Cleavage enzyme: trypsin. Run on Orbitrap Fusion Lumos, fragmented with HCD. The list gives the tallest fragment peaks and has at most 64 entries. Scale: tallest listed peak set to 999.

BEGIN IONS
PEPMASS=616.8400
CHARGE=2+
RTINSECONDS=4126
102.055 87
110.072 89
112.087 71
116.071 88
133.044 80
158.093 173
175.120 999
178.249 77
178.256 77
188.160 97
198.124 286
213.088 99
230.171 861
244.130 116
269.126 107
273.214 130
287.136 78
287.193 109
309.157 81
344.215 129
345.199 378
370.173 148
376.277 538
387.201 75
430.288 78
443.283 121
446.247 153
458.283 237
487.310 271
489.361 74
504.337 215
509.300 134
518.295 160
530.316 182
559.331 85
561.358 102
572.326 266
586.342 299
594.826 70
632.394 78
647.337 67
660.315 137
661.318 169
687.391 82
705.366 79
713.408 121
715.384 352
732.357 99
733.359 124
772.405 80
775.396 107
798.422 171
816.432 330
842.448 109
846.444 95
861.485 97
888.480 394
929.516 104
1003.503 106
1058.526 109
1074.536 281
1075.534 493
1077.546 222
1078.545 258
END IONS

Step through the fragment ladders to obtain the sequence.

A precursor at m/z 616.8400 with charge 2+ means a neutral mass of 1231.665 Da.

y ions in order from the C-terminus, measured from water plus a proton (19.018):
y1 175.120: +156.102 = R
y? 518.295: +343.175 = a gap that this step does not resolve
y? 647.337: +129.042 = E
y? 775.396: +128.059 = Q
y? 888.480: +113.084 = L/I
From the final y ion to the full peptide (MH+): 344.19 = D with the terminal +229.16

b series (read from the N-terminus; start 1.007, a proton):
b1 345.199: +344.192 = D with the terminal +229.16
b2 458.283: +113.084 = L/I
b3 586.342: +128.059 = Q
b4 715.384: +129.042 = E
b5 816.432: +101.048 = T
b6 929.516: +113.084 = L/I
Remaining mass between the last b ion and MH+ - H2O: 285.15 = tentatively E + R, or V + W, order unknown

b 929.516 plus y 175.120 differs from the neutral mass plus two protons by 129.04 = E

We match the spectrum to [TMT6plex]-DIQETLER, calculated mass 1231.661 Da. These steps cannot tell L from I.

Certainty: 99%
Peak assignments: 102.06 (E immonium), 112.09 (R-NH3 immonium), 158.09 (y1-NH3), 175.12 (y1), 230.17 (whole tag), 287.14 (y2-NH3), 345.20 (b1), 430.29 (a2), 458.28 (b2), 518.30 (y4), 586.34 (b3), 647.34 (y5), 687.39 (a4), 715.38 (b4), 775.40 (y6), 798.42 (b5-H2O), 816.43 (b5), 888.48 (y7), 929.52 (b6)